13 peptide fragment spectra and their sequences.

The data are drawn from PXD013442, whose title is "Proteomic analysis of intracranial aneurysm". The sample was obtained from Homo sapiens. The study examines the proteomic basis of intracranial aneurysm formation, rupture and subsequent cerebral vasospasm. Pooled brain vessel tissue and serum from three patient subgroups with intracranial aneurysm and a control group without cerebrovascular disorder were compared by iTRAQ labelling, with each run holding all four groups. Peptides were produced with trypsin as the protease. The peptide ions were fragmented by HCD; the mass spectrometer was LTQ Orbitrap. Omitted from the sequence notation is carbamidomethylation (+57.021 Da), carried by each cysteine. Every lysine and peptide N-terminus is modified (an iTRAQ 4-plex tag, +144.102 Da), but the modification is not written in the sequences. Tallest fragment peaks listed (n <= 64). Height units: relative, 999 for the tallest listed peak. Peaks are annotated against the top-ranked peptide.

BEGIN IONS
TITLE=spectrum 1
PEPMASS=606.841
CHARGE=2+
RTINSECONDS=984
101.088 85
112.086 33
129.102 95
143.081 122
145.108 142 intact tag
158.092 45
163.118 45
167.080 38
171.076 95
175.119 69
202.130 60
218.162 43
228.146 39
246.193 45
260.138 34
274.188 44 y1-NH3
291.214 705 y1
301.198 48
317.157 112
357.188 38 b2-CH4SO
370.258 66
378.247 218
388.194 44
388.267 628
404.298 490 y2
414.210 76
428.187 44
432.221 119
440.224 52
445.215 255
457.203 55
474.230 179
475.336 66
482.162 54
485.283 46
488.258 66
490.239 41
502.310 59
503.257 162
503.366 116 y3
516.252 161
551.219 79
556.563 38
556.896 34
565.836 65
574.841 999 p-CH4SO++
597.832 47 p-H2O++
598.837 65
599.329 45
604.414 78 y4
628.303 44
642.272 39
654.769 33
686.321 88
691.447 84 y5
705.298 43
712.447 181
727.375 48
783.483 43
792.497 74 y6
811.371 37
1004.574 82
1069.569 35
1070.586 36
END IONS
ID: M[+15.9949]ETSTVLK (0.99)
Backbone bonds with an ion: 6 of 7
Protein match: Collagen alpha-1(XII) chain (COL12A1, Q99715)
Residues: 1435-1442
Organism: Homo sapiens

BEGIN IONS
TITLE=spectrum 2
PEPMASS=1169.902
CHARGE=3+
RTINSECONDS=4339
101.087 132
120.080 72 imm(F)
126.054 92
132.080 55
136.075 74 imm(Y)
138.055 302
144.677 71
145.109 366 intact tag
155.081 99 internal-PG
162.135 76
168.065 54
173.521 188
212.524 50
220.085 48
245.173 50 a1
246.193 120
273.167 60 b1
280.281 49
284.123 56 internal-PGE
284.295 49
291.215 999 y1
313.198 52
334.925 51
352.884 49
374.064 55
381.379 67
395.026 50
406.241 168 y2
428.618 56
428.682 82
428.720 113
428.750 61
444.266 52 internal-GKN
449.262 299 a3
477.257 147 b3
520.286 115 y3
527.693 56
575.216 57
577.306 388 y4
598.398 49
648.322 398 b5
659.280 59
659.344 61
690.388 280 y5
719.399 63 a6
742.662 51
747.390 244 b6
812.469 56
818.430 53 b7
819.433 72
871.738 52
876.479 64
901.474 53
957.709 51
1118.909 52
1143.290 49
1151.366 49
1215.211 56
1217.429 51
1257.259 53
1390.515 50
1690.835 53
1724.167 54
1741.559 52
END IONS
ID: QGFGNVATNTDGKNYCGLPGEYWLGNDK (0.90)
Backbone bonds with an ion: 10 of 27
Protein match: Fibrinogen beta chain (FGB, P02675)
Residues: 301-328
Organism: Homo sapiens

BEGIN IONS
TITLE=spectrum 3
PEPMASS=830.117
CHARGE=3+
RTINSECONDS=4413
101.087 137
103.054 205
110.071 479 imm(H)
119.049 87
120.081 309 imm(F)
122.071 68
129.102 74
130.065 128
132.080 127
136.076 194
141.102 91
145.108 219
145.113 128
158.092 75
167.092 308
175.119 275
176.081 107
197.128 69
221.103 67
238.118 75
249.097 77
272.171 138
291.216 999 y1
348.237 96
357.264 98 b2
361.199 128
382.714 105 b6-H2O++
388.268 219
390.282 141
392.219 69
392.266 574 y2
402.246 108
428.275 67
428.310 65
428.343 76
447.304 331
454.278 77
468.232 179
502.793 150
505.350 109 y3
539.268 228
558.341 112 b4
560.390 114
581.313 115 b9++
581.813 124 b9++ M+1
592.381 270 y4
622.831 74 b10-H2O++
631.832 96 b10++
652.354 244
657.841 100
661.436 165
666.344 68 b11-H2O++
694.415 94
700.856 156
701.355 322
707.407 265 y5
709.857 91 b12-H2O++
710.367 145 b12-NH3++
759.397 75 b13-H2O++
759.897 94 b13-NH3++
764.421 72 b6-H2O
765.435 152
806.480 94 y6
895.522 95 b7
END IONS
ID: LVSNHSLHETSSVFVDSLTK (0.99)
Backbone bonds with an ion: 11 of 19
Protein match: Filamin-A (FLNA, P21333)
Residues: 2521-2540
Organism: Homo sapiens

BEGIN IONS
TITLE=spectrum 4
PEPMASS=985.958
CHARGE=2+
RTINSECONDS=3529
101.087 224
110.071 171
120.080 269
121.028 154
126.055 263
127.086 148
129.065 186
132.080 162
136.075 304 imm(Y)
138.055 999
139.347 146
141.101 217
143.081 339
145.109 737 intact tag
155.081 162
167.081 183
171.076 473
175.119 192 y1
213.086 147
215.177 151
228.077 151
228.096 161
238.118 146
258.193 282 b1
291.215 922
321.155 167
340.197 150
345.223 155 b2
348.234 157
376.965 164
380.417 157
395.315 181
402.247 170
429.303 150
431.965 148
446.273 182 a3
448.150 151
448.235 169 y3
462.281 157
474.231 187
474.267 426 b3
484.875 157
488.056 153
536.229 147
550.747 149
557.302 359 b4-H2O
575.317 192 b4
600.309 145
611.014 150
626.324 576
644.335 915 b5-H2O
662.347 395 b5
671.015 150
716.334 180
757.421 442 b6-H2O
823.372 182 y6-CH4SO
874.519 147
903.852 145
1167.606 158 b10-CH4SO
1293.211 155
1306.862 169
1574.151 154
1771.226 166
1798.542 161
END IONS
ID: ISETSLPPDM[+15.9949]YECLR (0.90)
Backbone bonds with an ion: 7 of 14
Protein match: Lumican (LUM, P51884)
Residues: 316-330
Organism: Homo sapiens

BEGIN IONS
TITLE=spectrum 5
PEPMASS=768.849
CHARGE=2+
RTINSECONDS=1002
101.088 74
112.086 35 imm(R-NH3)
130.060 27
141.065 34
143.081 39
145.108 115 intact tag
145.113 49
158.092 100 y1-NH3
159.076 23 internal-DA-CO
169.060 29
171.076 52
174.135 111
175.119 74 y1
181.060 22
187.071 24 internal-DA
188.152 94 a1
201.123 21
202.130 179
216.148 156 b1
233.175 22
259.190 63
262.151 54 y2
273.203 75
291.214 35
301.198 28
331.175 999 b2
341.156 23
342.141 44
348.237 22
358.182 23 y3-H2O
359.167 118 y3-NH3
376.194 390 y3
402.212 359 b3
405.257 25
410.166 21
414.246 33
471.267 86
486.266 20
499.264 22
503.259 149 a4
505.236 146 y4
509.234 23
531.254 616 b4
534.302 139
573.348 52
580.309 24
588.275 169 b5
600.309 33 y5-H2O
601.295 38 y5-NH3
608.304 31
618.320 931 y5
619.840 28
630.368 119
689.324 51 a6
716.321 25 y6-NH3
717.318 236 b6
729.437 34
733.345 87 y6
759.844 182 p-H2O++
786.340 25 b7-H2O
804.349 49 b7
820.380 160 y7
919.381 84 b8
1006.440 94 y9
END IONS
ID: ADAEGESDLENSR (0.99)
Backbone bonds with an ion: 12 of 12
Protein match: Talin-1 (TLN1, Q9Y490)
Residues: 842-854
Organism: Homo sapiens

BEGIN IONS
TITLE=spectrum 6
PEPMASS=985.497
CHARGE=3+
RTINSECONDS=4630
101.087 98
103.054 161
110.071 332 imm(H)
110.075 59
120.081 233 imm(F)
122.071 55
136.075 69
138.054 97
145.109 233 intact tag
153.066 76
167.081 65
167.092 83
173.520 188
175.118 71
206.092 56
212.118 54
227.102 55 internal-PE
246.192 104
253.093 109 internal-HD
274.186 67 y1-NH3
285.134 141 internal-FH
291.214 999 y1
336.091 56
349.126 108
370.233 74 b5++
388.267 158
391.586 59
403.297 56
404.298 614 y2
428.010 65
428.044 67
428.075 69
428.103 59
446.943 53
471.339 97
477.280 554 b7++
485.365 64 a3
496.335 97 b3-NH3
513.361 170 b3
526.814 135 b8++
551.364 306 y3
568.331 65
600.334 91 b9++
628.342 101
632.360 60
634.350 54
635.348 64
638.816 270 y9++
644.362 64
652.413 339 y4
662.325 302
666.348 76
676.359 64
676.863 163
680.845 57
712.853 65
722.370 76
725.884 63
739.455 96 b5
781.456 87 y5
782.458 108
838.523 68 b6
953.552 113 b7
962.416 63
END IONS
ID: LVRPEVDVM[+15.9949]CTAFHDNEETFLK (0.99)
Backbone bonds with an ion: 12 of 21
Protein match: Albumin (ALB, P02768)
Residues: 139-160
Organism: Homo sapiens

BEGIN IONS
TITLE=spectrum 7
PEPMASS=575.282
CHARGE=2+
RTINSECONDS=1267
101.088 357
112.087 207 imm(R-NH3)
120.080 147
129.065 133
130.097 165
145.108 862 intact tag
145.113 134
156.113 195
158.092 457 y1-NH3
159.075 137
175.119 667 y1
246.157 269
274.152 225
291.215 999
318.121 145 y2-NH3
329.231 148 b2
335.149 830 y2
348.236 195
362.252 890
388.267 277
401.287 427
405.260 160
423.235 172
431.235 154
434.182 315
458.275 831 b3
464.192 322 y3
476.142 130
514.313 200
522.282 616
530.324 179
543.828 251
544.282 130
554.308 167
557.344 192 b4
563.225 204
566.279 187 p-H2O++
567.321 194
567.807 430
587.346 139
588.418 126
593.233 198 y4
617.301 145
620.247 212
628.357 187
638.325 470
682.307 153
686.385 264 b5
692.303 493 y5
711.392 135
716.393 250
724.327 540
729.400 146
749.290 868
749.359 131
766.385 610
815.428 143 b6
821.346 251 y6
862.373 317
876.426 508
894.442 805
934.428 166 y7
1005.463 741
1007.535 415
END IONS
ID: ALEVEECR (0.90)
Backbone bonds with an ion: 7 of 7
Protein match: Basement membrane-specific heparan sulfate proteoglycan core protein (HSPG2, P98160)
Residues: 1524-1531
Organism: Homo sapiens

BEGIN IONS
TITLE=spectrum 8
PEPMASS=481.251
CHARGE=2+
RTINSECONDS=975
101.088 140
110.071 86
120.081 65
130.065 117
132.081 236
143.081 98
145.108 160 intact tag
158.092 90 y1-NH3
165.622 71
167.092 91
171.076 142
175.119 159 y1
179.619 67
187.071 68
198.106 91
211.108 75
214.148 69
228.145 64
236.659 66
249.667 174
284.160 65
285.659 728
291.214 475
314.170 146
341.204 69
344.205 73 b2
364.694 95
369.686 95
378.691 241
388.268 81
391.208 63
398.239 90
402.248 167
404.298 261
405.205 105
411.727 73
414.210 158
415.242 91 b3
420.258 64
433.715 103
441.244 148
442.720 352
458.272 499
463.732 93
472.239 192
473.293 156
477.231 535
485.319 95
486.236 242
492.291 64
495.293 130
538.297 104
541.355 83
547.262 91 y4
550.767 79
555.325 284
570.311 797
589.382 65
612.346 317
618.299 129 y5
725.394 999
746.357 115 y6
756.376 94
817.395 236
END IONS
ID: AQAWGER (0.90)
Backbone bonds with an ion: 4 of 6
Protein match: Apolipoprotein E (APOE, P02649)
Residues: 225-231
Organism: Homo sapiens

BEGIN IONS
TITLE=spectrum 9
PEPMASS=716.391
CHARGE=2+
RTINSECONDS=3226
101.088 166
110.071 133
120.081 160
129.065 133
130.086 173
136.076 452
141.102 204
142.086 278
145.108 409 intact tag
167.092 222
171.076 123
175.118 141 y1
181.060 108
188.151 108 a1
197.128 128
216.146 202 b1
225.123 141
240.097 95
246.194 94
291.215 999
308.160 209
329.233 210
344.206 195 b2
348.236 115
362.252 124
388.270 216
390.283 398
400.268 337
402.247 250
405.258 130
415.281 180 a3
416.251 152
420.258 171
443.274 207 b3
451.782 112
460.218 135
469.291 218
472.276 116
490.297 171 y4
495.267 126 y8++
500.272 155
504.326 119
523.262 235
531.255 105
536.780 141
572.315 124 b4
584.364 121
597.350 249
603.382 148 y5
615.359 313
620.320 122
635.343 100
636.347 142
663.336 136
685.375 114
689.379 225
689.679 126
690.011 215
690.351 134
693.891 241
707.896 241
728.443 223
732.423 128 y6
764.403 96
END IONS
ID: AQVEQELTTLR (0.90)
Backbone bonds with an ion: 8 of 10
Protein match: Plectin (PLEC, Q15149)
Residues: 2319-2329
Organism: Homo sapiens

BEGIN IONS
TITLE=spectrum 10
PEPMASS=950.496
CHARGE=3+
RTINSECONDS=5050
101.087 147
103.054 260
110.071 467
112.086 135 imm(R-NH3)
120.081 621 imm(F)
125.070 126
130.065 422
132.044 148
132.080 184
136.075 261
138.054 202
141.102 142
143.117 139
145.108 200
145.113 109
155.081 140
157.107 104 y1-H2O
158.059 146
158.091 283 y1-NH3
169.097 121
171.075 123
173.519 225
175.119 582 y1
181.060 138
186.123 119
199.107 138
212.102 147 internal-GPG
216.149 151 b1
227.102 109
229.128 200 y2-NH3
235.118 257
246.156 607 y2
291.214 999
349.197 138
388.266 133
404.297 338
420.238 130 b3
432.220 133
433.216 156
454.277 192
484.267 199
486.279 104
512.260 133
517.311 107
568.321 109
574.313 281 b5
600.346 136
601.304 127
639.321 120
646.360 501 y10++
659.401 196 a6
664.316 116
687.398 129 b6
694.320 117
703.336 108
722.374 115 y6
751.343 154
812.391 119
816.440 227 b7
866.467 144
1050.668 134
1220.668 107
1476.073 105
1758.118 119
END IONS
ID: AFGPGLEPTGCIVDKPAEFTIDAR (0.90)
Backbone bonds with an ion: 9 of 23
Protein match: Filamin-C (FLNC, Q14315)
Residues: 672-695
Organism: Homo sapiens

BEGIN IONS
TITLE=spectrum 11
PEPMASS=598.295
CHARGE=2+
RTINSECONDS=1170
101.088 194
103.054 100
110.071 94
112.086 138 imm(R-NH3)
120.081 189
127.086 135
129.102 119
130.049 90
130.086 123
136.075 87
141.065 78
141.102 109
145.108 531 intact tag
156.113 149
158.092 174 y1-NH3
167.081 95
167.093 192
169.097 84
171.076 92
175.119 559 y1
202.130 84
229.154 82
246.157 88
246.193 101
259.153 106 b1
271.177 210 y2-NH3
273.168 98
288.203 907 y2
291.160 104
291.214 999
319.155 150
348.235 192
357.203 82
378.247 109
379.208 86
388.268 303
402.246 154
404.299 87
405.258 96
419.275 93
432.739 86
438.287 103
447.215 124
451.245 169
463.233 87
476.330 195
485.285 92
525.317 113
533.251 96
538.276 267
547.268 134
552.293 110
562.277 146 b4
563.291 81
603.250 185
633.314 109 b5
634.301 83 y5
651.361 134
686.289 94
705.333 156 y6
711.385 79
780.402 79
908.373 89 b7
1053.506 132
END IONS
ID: NTMAACDLR (0.90)
Backbone bonds with an ion: 6 of 8
Protein match: Tubulin beta-1 chain (TUBB1, Q9H4B7)
Residues: 298-306
Organism: Homo sapiens

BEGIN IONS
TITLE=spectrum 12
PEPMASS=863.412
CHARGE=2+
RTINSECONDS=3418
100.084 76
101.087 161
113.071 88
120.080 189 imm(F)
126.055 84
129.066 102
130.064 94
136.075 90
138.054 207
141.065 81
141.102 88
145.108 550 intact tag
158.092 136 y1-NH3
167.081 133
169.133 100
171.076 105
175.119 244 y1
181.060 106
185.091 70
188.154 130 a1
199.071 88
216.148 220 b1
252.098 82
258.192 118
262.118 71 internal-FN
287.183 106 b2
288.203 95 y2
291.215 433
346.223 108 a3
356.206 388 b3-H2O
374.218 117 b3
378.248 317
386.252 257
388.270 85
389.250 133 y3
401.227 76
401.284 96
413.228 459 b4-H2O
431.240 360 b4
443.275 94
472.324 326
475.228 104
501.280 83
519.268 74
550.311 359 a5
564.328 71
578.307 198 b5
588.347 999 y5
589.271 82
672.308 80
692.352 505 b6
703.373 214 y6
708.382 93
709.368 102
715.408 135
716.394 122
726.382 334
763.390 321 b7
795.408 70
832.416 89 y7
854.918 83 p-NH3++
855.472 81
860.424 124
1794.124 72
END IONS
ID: AASGFNAMEDAQTLR (0.90)
Backbone bonds with an ion: 13 of 14
Protein match: Annexin A4 (ANXA4, P09525)
Residues: 10-24
Organism: Homo sapiens

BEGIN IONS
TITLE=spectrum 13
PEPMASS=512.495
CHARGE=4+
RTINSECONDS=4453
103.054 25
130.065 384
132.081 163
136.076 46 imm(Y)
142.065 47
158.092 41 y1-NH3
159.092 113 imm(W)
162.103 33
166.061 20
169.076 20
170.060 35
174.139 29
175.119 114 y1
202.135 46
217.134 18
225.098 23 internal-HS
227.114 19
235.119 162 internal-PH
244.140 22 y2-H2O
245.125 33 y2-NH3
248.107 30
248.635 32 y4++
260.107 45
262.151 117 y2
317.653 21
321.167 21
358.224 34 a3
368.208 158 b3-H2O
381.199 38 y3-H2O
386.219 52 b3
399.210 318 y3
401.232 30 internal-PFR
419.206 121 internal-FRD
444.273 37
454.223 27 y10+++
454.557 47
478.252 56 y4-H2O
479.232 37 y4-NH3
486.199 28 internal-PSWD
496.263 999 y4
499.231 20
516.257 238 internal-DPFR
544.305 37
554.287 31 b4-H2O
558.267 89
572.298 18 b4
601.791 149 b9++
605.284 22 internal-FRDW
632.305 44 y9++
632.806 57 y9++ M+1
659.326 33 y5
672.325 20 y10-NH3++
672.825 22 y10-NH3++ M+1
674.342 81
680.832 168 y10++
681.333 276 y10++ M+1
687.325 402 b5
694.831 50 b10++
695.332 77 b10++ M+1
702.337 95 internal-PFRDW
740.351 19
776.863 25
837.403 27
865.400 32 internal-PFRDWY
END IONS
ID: GPSWDPFRDWYPHSR (0.99)
Backbone bonds with an ion: 10 of 14
Protein match: Heat shock protein beta-1 (HSPB1, P04792)
Residues: 13-27
Organism: Homo sapiens